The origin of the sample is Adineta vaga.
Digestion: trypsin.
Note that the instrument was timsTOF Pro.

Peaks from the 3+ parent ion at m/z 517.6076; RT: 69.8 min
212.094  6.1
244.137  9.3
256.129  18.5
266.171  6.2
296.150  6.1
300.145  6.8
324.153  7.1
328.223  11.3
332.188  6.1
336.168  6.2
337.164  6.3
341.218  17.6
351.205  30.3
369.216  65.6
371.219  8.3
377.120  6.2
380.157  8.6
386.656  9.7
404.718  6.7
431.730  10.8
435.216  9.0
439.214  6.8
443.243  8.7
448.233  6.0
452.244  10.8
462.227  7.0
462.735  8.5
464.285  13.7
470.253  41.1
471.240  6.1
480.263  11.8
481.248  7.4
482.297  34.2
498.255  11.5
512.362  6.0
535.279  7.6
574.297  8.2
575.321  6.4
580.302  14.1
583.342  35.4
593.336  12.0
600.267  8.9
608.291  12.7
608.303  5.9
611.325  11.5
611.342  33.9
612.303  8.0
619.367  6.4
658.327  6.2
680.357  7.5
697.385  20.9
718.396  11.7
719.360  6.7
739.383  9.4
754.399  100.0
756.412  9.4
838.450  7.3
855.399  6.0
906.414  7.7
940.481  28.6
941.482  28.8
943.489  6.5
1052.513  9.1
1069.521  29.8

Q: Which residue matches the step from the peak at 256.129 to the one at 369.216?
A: Gap: 113.087 | Match: leucine or isoleucine (L/I) | Residue mass: 113.084

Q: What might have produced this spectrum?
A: PGTLIEWGNLWHK - 99%

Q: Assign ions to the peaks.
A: [(470.25, "y3"), (583.34, "y4"), (697.39, "y5"), (754.40, "y6"), (940.48, "y7"), (1069.52, "y8"), (256.13, "b3"), (369.22, "b4"), (482.30, "b5"), (611.34, "b6"), (452.24, "y3-H2O"), (680.36, "y5-NH3"), (462.23, "y7-NH3²⁺"), (1052.51, "y8-NH3"), (351.21, "b4-H2O"), (464.29, "b5-H2O"), (593.34, "b6-H2O"), (341.22, "a4"), (328.22, "int(TLI)"), (471.24, "int(WGNL)"), (941.48, "y7 iso1")]